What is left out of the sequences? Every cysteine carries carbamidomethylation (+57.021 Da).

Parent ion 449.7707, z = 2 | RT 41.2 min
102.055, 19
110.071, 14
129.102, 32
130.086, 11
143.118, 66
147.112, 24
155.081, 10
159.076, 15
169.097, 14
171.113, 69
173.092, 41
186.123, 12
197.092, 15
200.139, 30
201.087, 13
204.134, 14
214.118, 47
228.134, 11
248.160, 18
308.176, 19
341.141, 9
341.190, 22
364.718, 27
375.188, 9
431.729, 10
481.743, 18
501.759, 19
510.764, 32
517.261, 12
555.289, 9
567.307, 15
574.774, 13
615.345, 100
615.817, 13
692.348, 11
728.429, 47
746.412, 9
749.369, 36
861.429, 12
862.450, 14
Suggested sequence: AVLPNEKK, probability 45%
Peak labels: 615.345 = y5 | 171.113 = b2 | 143.118 = a2 | 728.429 = y6 | 129.102 = y1-H2O | 364.718 = y6^2+ | 147.112 = y1 | 102.055 = E immonium | 308.176 = y5^2+ | 130.086 = y1-NH3

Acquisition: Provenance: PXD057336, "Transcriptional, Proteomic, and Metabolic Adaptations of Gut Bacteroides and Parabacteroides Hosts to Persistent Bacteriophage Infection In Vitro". Protein cleavage by trypsin. Note that the data were acquired on Orbitrap Exploris 480 with HCD fragmentation.